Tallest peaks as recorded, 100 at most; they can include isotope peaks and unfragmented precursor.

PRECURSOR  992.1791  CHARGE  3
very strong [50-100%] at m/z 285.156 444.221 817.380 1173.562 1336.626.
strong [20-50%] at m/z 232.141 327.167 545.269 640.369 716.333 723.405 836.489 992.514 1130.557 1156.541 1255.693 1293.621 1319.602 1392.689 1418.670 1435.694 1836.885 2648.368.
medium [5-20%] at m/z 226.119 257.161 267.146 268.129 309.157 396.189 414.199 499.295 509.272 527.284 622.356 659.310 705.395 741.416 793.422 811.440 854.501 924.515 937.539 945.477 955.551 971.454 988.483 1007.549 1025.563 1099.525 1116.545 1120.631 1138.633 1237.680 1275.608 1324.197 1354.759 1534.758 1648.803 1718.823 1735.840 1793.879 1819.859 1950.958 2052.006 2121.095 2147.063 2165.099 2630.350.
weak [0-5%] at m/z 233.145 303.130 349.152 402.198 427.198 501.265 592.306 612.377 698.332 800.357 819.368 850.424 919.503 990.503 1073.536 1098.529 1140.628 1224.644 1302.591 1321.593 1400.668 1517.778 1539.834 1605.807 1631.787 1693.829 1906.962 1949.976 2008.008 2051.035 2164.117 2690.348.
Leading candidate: NAVPTQSILTITSNVVYGQK(carb)TGNTPDGR
Conf.: 0.90
Also possible: -
Mods: carbamylation on K20
Formula: C126H208N38O45
Matched intensity: 63%
Bonds covered: 19 of 27
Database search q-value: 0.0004
Order not fixed by the main ion series: N1-V3, P4-I8, P25-D26, G27-R28
Peaks accounted for: 232.141 (y2), 233.145 (y2 13C), 257.161 (a3), 267.146 (b3-H2O), 268.129 (b3-NH3), 285.156 (b3), 303.130 (internal TSN), 309.157 (internal PTQ-H2O), 327.167 (internal PTQ), 349.152 (internal YGQ), 402.198 (internal TSNV), 414.199 (internal PTQS), 427.198 (y4-NH3), 444.221 (y4), 527.284 (internal PTQSI), 545.269 (y5), 640.369 (internal PTQSIL), 659.310 (y6), 716.333 (y7), 793.422 (b8-H2O), 800.357 (y8-NH3), 811.440 (b8), 817.380 (y8), 924.515 (b9), 971.454 (y9-NH3), 988.483 (y9), 1007.549 (b10-H2O), 1025.563 (b10), 1098.529 (y10-H2O), 1099.525 (y10-NH3), 1116.545 (y10), 1120.631 (b11-H2O), 1156.541 (y11-NH3), 1173.562 (y11), 1319.602 (y12-NH3), 1336.626 (y12), 1418.670 (y13-NH3), 1435.694 (y13), 1534.758 (y14), 1539.834 (b15), 1631.787 (y15-NH3), 1648.803 (y15), 1718.823 (y16-NH3), 1735.840 (y16), 1819.859 (y17-NH3), 1836.885 (y17), 1949.976 (y18), 2051.035 (y19), 2147.063 (y20-NH3), 2164.117 (y20)

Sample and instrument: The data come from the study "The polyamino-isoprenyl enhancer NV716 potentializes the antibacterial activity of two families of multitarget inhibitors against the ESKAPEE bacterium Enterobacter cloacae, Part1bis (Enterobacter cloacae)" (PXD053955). The specimen is from Enterobacter cloacae. Sample details: strain: ATCC 23355; material: cell lysate; extract: streptavidin enrichment of click-labelled proteins. The proteins were cleaved with trypsin. Instrument = Q Exactive Plus. Where isotope peaks gave a fragment's charge, it was converted to its singly charged m/z.